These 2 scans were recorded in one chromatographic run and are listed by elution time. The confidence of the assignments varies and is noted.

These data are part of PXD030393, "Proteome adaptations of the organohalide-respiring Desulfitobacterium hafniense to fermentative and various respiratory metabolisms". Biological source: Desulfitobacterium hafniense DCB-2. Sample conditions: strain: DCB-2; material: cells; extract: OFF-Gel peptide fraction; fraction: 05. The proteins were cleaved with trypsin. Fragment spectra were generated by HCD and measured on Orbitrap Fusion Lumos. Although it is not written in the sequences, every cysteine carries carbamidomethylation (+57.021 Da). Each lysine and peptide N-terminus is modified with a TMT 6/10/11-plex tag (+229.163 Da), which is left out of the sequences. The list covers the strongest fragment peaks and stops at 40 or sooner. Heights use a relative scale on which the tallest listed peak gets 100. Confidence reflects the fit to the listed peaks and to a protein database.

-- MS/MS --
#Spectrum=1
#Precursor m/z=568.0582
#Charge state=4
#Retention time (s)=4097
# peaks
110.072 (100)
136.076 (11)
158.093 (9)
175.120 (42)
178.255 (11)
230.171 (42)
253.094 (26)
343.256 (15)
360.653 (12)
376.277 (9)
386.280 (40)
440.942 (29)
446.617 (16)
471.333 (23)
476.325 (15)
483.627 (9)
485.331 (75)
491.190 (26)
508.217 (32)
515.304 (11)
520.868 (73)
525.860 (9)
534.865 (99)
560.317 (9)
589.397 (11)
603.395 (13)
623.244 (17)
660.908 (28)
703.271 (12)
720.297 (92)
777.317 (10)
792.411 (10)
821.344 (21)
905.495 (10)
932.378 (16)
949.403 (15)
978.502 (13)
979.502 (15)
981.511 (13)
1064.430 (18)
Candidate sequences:
- LAKPTVHDQTPDW(diox)DR (fairly high, 90%)
Theoretical neutral mass: 2268.1904 Da; Mass error: +5.8 ppm; Share of listed intensity explained: 77%; Taxon: Desulfitobacterium hafniense
Marked peaks: 110.072 imm H, 158.093 y1-NH3, 175.120 y1, 230.171 intact tag, 253.094 int HD, 343.256 b1, 360.653 y5++, 386.280 b3++, 440.942 b8+++, 476.325 b5-H2O++, 483.627 b9+++, 485.331 b5++, 491.190 y3-NH3, 508.217 y3, 525.860 b6-H2O++, 534.865 b6++, 603.395 b7++, 623.244 y4, 660.908 b8++, 703.271 y5-NH3, 720.297 y5, 821.344 y6, 932.378 y7-NH3, 949.403 y7, 1064.430 y8

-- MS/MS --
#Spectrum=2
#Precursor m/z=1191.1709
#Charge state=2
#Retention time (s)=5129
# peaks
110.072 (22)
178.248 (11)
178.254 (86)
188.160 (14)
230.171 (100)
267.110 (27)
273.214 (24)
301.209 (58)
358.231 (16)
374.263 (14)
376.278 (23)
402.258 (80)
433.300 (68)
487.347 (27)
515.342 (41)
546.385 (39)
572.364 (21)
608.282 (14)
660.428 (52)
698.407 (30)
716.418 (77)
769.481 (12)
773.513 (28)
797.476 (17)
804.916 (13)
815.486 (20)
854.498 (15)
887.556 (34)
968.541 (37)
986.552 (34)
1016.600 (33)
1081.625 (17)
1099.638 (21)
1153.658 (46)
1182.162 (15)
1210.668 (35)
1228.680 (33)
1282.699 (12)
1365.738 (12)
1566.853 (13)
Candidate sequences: unidentified